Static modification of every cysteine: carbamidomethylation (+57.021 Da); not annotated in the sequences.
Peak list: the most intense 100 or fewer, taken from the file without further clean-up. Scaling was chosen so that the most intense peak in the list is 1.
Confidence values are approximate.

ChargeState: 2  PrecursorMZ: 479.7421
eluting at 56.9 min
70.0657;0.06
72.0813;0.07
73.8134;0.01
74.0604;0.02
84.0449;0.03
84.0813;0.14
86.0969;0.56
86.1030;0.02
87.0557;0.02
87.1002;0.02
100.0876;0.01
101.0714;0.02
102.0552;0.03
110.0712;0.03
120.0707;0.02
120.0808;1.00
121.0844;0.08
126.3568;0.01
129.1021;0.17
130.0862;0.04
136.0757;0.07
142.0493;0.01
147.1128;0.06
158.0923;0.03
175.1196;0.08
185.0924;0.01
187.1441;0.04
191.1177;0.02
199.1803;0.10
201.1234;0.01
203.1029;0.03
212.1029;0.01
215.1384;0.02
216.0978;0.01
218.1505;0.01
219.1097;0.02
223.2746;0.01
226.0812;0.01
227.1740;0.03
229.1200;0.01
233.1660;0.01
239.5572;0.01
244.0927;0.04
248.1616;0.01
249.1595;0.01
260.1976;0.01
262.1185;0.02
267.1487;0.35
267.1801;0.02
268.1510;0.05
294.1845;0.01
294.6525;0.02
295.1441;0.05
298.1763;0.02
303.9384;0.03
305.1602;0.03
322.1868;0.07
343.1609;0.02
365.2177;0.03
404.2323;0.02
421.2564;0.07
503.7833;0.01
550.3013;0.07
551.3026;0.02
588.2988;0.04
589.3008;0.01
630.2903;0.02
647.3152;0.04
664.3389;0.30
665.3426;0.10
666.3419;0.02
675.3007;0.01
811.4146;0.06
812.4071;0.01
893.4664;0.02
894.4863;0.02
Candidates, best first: {"FFNEVFR": "99%"}
Elemental formula: C47H63N11O11; Monoisotopic mass: 957.4709 Da; Precursor error: -1.3 ppm; Share of listed intensity explained: 59%; Bonds covered: 6 of 6; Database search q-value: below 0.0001; Species: Mus musculus; Neutral mass: 957.470 Da
Peak labels: 175.1196 [y1] | 322.1868 [y2] | 421.2564 [y3] | 550.3013 [y4] | 664.3389 [y5] | 811.4146 [y6] | 295.1441 [b2] | 158.0923 [y1-NH3] | 305.1602 [y2-NH3] | 404.2323 [y3-NH3] | 647.3152 [y5-NH3] | 267.1487 [a2] | 201.1234 [internal EV-CO] | 216.0978 [internal NE-CO] | 226.0812 [internal NE-H2O] | 229.1200 [internal EV] | 244.0927 [internal NE] | 262.1185 [internal FN] | 343.1609 [internal NEV] | 72.0813 [immonium V] | 84.0449 [immonium E-H2O] | 87.0557 [immonium N] | 102.0552 [immonium E] | 120.0808 [immonium F] | 121.0844 [immonium F 13C] | 268.1510 [a2 13C] | 551.3026 [y4 13C] | 665.3426 [y5 13C] | 666.3419 [y5 13C2]

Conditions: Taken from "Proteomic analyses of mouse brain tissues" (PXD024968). The sample comes from Mus musculus. The peptides result from digestion with trypsin. MS2 spectra: HCD, acquired on Q Exactive HF.